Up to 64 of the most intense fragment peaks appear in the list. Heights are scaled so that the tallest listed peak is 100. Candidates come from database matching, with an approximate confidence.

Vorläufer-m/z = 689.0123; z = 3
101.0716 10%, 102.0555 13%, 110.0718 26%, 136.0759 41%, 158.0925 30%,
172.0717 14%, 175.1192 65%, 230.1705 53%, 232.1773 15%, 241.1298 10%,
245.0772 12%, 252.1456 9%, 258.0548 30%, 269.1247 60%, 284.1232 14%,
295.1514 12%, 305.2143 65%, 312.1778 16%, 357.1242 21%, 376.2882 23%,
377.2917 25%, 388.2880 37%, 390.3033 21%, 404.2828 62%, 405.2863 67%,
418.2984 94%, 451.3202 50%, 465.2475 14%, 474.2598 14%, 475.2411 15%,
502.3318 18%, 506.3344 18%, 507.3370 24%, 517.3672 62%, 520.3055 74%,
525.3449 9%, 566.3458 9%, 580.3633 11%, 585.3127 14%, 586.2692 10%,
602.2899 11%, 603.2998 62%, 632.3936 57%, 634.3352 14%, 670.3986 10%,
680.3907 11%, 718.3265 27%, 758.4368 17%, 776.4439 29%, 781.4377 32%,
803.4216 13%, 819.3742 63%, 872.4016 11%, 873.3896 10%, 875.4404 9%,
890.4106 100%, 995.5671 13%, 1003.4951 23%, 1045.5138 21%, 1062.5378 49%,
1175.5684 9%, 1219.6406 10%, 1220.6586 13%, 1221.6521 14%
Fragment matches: y1 = 175.12 | y2 = 312.18 | y3 = 475.24 | y4 = 603.30 | y5 = 718.33 | y6 = 819.37 | y7 = 890.41 | y8 = 1003.50 | b1 = 418.30 | b2 = 517.37 | b3 = 632.39 | b5 = 776.44 | b8 = 1062.54 | y1-NH3 = 158.09 | y2-NH3 = 295.15 | y4-NH3 = 586.27 | y7-H2O = 872.40 | y7-NH3 = 873.39 | b5-H2O = 758.44 | b8-NH3 = 1045.51 | a1 = 390.30 | internal NG = 172.07 | Q immonium = 101.07 | H immonium = 110.07 | Y immonium = 136.08 | cleaved tag = 305.21
Peptide call: (tmtpro)-IVDGSNGDIATDQYHR
Reliability: 0.99
Competing matches: n/a
Chemical formula: C81[13C]7H138N24[15N]2O31
Monoisotopic mass: 2064.0197 Da
Explained intensity: 52%
Cleavages seen: 12 of 15
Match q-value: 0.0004
Precursor neutral mass: 2064.015 Da
Order not shown by the fragments: G4-S5, N6-D8

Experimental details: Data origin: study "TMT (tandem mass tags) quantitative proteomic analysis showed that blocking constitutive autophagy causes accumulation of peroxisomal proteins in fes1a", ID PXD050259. Sampled organism(s): Arabidopsis thaliana. The sample: material: seedlings; medium: MS solid medium. Proteins were subjected to digestion with trypsin. Acquisition details: instrument Q Exactive HF, fragmentation HCD.